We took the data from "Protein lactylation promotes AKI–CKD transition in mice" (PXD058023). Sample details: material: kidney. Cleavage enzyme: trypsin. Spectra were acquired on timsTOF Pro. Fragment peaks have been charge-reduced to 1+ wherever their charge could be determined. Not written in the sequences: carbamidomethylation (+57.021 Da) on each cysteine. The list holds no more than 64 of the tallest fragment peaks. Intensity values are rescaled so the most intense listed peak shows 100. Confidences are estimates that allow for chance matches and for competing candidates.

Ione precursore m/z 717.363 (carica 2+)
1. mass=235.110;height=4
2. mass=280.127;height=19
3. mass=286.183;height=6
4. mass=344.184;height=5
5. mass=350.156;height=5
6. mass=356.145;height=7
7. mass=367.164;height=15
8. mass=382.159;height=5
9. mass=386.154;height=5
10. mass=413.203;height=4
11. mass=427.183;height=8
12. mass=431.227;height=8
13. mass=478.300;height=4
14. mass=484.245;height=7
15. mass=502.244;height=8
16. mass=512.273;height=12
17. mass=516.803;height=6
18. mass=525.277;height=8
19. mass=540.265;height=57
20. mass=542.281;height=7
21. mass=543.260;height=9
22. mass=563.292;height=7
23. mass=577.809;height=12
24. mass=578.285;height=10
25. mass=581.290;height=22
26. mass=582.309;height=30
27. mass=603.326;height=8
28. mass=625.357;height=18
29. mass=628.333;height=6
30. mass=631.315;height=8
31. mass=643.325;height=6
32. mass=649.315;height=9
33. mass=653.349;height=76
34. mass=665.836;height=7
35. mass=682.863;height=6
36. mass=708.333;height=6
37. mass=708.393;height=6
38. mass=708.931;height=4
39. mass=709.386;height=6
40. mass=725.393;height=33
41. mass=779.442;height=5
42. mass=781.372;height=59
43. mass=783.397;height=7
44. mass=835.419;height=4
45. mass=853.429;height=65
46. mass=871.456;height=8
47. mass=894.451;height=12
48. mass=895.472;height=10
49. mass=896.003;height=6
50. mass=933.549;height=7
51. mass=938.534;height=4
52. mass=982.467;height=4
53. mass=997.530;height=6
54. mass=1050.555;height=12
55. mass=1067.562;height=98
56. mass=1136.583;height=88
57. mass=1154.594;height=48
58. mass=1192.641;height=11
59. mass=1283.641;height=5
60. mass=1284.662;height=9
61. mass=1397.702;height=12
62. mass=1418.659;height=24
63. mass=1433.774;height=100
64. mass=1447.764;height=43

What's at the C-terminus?
N (asparagine).

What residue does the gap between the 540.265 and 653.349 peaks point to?
The gap is 113.084, which matches leucine or isoleucine (L/I), residue mass 113.084.

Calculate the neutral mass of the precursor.
Result 1432.711 Da; calc: (m/z − 1.00728) × 2.

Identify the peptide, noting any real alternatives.
  APEEILAEK[hydroxyisobutyryl]SFN: 90%

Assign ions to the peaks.
y2 = 280.127 | int(EK[hydroxyisobutyryl]) = 344.184 | int(PEE) = 356.145 | y3 = 367.164 | b4 = 427.183 | a5 = 512.273 | b9-H2O 2+ = 525.277 | b5 = 540.265 | b10 2+ = 577.809 | int(EK[hydroxyisobutyryl]SF) = 578.285 | y4 = 581.290 | int(PEEIL) = 582.309 | a6 = 625.357 | b6 = 653.349 | y6 = 781.372 | b8-H2O = 835.419 | b8 = 853.429 | y7 = 894.451 | b9 = 1067.562 | y9 = 1136.583 | b10 = 1154.594 | b11-H2O = 1283.641

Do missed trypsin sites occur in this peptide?
Zero.